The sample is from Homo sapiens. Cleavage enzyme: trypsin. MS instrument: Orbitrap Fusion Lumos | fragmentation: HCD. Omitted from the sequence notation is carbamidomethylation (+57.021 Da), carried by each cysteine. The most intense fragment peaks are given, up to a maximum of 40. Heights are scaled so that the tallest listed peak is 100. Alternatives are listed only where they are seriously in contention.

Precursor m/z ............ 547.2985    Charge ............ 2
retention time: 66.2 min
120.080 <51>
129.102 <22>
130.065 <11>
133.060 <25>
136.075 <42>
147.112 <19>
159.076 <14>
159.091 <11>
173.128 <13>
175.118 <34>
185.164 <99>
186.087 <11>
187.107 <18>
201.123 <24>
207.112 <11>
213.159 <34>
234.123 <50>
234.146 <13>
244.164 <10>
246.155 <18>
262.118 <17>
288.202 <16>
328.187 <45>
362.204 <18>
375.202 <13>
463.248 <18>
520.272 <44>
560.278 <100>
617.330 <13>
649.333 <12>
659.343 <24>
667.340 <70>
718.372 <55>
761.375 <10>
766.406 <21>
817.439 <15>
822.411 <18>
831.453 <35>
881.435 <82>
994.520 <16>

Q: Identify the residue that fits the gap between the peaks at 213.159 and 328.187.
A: The step is 115.028; aspartate (D) has residue mass 115.027 and matches it.

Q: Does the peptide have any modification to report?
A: Modifications to report: none.

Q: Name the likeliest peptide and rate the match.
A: VLDVFGTGASK (0.99)

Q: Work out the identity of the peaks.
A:
  120.08 F immonium
  129.10 y1-18
  147.11 y1
  159.08 GT internal
  185.16 a2
  213.16 b2
  234.15 y2
  328.19 b3
  362.20 y4
  463.25 y5
  520.27 y6
  649.33 y7-18
  667.34 y7
  766.41 y8
  881.44 y9
  994.52 y10

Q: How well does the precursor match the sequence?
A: The calculated m/z comes out at 547.2980, for an error of +0.8 ppm.

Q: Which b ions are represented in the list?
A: b2 and b3.

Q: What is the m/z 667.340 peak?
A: The peak at m/z 667.340 comes from y7, that is, the last 7 residues (FGTGASK), charge 1+.

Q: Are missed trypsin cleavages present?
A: Zero missed sites.